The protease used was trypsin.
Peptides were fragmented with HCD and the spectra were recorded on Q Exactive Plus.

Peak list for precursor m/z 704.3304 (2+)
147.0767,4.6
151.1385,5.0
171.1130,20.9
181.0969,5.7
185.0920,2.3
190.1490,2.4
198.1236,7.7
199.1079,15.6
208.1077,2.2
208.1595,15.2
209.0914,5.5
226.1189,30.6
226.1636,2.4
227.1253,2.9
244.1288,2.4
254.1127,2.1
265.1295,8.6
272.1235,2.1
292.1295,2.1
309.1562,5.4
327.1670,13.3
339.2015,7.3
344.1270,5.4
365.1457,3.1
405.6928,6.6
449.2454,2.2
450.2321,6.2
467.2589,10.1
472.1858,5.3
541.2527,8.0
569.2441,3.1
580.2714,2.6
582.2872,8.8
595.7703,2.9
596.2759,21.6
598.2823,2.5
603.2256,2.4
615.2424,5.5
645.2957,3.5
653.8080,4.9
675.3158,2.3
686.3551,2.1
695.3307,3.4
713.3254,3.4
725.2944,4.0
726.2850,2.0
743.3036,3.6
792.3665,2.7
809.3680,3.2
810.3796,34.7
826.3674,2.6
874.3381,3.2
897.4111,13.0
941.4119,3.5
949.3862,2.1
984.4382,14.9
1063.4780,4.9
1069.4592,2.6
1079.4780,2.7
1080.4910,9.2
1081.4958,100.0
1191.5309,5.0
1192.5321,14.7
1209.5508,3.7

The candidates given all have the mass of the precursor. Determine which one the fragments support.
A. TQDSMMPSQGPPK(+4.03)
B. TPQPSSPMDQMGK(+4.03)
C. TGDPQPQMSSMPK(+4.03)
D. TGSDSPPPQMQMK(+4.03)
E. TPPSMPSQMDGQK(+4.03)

B, that is, TPQPSSPMDQMGK(+4.03). b and y ions matched to peaks: 2 for A, 21 for B, 3 for C, 2 for D and 6 for E.

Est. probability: 99%
Peak identities:
1081.4958  y10+
810.3796  y7+
226.1189  internal-PQ
596.2759  y11-H2O++
171.1130  a2+
199.1079  b2+
208.1595  y2+
984.4382  y9+
1192.5321  y11-NH3+
327.1670  b3+
897.4111  y8+
467.2589  y4+
582.2872  y5+
541.2527  y10++
198.1236  internal-PQ-CO
339.2015  y3+
405.6928  y7++
450.2321  y4-NH3+
181.0969  b2-H2O+
615.2424  internal-PSSPMD
344.1270  internal-PMD
309.1562  b3-H2O+
472.1858  internal-PMDQ
1191.5309  y11-H2O+
151.1385  y1+
653.8080  y12++
1063.4780  y10-H2O+
1209.5508  y11+
941.4119  b9+
645.2957  y12-NH3++
695.3307  b7+
713.3254  y6+
792.3665  y7-H2O+
826.3674  b8+
580.2714  b6-H2O+
1069.4592  b10+
598.2823  b6+
190.1490  y2-H2O+
603.2256  internal-PMDQM
185.0920  internal-PS
449.2454  y4-H2O+
254.1127  internal-PSS-H2O
272.1235  internal-PSS